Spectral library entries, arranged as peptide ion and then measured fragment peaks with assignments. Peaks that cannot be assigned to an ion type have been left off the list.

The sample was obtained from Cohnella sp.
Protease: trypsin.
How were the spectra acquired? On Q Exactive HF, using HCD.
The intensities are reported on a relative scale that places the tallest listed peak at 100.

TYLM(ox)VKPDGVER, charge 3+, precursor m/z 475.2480
- (136.076,31) <immonium Y>
- (175.119,18) <y1>
- (237.124,100) <a2>
- (247.109,12) <b2-18>
- (265.119,17) <b2>
- (460.253,14) <y4>
- (523.769,30) <y9(2+)>
- (548.312,25) <y10-64(2+)>
- (580.312,45) <y10(2+)>
- (672.331,58) <y6>
- (800.426,10) <y7>
- (899.494,10) <y8>
Assignment confidence: confident

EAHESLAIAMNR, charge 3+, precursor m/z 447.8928
- (102.055,8) <a1>
- (110.071,10) <immonium H>
- (173.129,17) <internal-SL-28>
- (175.119,24) <y1>
- (201.124,9) <internal-SL>
- (272.135,7) <y2-17>
- (289.162,14) <y2>
- (338.147,7) <b3>
- (420.203,41) <y3>
- (467.189,8) <b4>
- (491.239,100) <y4>
- (536.211,8) <b5-18>
- (554.217,13) <b5>
- (604.323,26) <y5>
- (649.294,16) <b6-18>
- (667.304,16) <b6>
- (675.360,8) <y6>
- (720.329,9) <b7-18>
- (738.342,42) <b7>
Assignment confidence: confident

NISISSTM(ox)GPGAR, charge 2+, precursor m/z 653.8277
- (173.129,10) <internal-IS-28>
- (175.119,8) <y1>
- (183.114,8) <internal-IS-18>
- (200.140,100) <a2>
- (201.124,5) <internal-IS>
- (228.135,46) <b2>
- (297.157,28) <b3-18>
- (315.167,12) <b3>
- (410.241,8) <b4-18>
- (440.208,4) <y9(2+)>
- (457.252,9) <y5>
- (705.333,7) <y7>
- (728.375,5) <y8-64>
- (792.368,13) <y8>
- (815.402,18) <y9-64>
- (879.401,50) <y9>
- (928.488,6) <y10-64>
- (992.482,19) <y10>
- (1015.520,25) <y11-64>
- (1079.517,51) <y11>
Assignment confidence: confident

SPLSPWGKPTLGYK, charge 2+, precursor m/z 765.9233
- (129.103,57) <y1-18>
- (130.086,19) <y1-17>
- (136.076,79) <immonium Y>
- (147.113,34) <y1>
- (157.097,27) <a2>
- (159.092,19) <immonium W>
- (167.081,20) <b2-18>
- (173.129,15) <internal-LS-28>
- (185.093,33) <b2>
- (201.123,16) <internal-LS>
- (280.165,23) <b3-18>
- (298.178,44) <b3>
- (367.197,37) <y3>
- (385.209,51) <b4>
- (573.822,42) <y10(2+)>
- (617.338,39) <y11(2+)>
- (678.384,37) <y6>
- (863.490,25) <y8>
- (1146.630,100) <y10>
- (1233.655,24) <y11>
Assignment confidence: confident